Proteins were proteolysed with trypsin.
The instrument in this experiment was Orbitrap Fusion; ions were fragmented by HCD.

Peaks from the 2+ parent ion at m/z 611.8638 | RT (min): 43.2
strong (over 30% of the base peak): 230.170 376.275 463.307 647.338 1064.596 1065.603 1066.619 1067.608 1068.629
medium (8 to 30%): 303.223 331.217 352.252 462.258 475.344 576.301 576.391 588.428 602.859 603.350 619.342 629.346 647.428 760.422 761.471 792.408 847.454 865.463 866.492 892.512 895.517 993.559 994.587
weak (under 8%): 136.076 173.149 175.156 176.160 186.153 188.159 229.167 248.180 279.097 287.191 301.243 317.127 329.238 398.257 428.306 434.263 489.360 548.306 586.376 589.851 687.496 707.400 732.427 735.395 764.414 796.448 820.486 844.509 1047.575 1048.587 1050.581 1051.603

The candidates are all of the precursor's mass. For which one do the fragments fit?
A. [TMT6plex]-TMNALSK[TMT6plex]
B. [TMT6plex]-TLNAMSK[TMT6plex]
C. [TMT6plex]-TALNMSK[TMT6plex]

Answer: A ([TMT6plex]-TMNALSK[TMT6plex]). Matching b and y ions: 12 for A, 6 for B and 6 for C.

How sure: near certain
Peak labels:
mz,ion
230.170,intact tag
463.307,y2
376.275,y1
647.338,b4
576.301,b3
331.217,b1
760.422,b5
892.512,y6
576.391,y3
761.471,y5
647.428,y4
462.258,b2
619.342,a4
603.350,p-17^2+
602.859,p-18^2+
303.223,a1
847.454,b6
732.427,a5
434.263,a2
548.306,a3
317.127,internal MNA